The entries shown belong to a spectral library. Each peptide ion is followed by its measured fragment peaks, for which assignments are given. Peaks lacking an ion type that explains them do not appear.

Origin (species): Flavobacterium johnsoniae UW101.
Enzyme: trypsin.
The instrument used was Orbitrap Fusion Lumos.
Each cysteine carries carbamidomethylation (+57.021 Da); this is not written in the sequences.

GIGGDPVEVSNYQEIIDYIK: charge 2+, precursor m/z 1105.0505
171.1116  16 = b2
260.1954  16 = y2
326.1698  100 = internal-PVE
365.1440  13 = internal-SNY
382.1702  20 = b5-18
392.1790  23 = internal-IDY
400.1815  29 = b5
421.1693  14 = internal-YQE
423.2580  28 = y3
425.2379  26 = internal-PVEV
538.2845  44 = y4
596.3000  20 = b7
651.3688  34 = y5
725.3430  15 = b8
764.4491  22 = y6
893.4963  22 = y7
1021.5485  16 = y8
1184.6080  14 = y9
1298.6503  21 = y10
1385.6874  35 = y11
1484.7573  22 = y12
1613.8035  17 = y13
1614.7972  19 = y13 isotope
Reliability: 99%

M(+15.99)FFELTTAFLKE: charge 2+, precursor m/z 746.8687
242.1853  17 = internal-LK
249.1212  6 = internal-FE-28
259.1276  9 = y2-17
267.1148  100 = a2
276.1543  44 = y2
277.1170  13 = internal-FE
295.1099  42 = b2
320.1584  7 = internal-TAF
378.1797  25 = b3-64
389.2351  10 = y3
442.1776  27 = b3
536.3044  14 = y4
571.2191  8 = b4
607.3395  11 = y5
708.3918  8 = y6
809.4347  17 = y7
922.5179  14 = y8
1051.5649  16 = y9
1198.6169  22 = y10
Reliability: 99%

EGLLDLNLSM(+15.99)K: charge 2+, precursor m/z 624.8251
129.1014  8 = y1-18
147.1119  11 = y1
159.0754  6 = a2
169.0598  29 = b2-18
187.0704  78 = b2
201.1223  9 = internal-LS
228.1331  14 = internal-LN
229.1172  20 = internal-LD
230.1489  10 = y2-64
235.0735  8 = internal-SM(+15.99)
272.1592  9 = a3
282.1437  22 = b3-18
294.1469  28 = y2
300.1542  41 = b3
317.1807  32 = y3-64
342.2009  13 = internal-LLD
343.1596  21 = internal-DLN
381.1784  59 = y3
395.2269  15 = b4-18
430.2640  18 = y4-64
456.2432  17 = internal-LDLN
494.2617  24 = y4
510.2534  22 = b5-18
544.3063  30 = y5-64
591.2789  7 = y5-17
608.3039  40 = y5
657.3896  44 = y6-64
721.3871  49 = y6
755.3929  7 = b7
772.4152  100 = y7-64
818.4022  6 = y7-18
836.4130  88 = y7
885.4985  49 = y8-64
949.4960  46 = y8
Reliability: 99%

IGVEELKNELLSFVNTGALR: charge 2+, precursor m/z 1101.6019
171.1118  6 = b2
175.1179  13 = y1
229.1171  6 = internal-VE
242.1852  7 = a3
259.0912  16 = internal-EE
270.1798  10 = b3
286.1385  9 = internal-GVE
354.1645  6 = internal-EEL-18
358.1591  7 = internal-VEE
372.1751  9 = internal-EEL
381.2115  7 = b4-18
399.2225  10 = b4
415.1805  17 = internal-GVEE
416.2596  8 = y4
500.2702  13 = a5
510.2535  6 = b5-18
517.3069  7 = y5
528.2639  21 = b5
613.3519  6 = a6
614.3203  6 = y6-17
631.3491  17 = y6
641.3474  7 = b6
730.4169  16 = y7
877.4838  22 = y8
964.5155  72 = y9
1012.5251  8 = b9
1077.5985  58 = y10
1093.0945  8 = precursor-17^2
1190.6814  51 = y11
1301.7123  6 = y12-18
1319.7228  45 = y12
1416.7434  14 = y13-17
1433.7646  100 = y13
1544.8380  9 = y14-17
1561.8589  48 = y14
1674.9399  15 = y15
1803.9808  6 = y16
Reliability: 99%

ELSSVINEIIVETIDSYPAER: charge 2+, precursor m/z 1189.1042
357.1737  32 = internal-INE
455.2223  38 = y4-17
472.2486  52 = y4
722.3423  94 = y6
837.3719  66 = y7
950.4587  26 = y8
1051.5011  45 = y9
1180.5447  36 = y10
1279.6077  100 = y11
1392.6924  87 = y12
1505.7913  39 = y13
1506.7853  45 = y13 isotope
1748.8589  35 = y15
Reliability: 99%